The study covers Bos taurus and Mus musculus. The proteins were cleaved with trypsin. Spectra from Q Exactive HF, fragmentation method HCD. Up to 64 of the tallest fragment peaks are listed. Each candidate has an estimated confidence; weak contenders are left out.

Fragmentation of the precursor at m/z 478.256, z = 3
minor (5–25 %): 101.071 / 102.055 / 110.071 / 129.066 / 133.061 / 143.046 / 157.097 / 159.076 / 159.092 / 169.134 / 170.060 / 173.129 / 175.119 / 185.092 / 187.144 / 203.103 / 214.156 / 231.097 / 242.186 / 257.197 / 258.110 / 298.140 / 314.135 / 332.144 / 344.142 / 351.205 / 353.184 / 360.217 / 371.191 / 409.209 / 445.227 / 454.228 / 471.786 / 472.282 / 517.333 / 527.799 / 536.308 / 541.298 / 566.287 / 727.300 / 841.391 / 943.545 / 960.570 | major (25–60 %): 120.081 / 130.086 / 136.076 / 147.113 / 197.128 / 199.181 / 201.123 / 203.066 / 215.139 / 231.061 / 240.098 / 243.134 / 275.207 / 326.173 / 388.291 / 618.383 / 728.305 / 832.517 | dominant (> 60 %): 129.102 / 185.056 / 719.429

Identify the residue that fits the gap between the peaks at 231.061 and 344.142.
The gap comes to 113.081. The residue that fits is leucine or isoleucine (L/I), residue mass 113.084.

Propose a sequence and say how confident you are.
{"DDLEQLTTEIKK": "secure, 99%"}

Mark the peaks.
imm. Q 101.071 | imm. E 102.055 | y1-H2O 129.102 | y1-NH3 130.086 | y1 147.113 | a2 203.066 | b2 231.061 | y2-H2O 257.197 | y2 275.207 | internal TTE-H2O 314.135 | internal TTE 332.144 | b3 344.142 | internal LEQ-H2O 353.184 | y6++ 360.217 | internal LEQ 371.191 | y3 388.291 | internal LTTE 445.227 | y8-H2O++ 471.786 | y4 517.333 | y9-H2O++ 536.308 | y5 618.383 | y6 719.429 | y7 832.517 | y8-NH3 943.545 | y8 960.570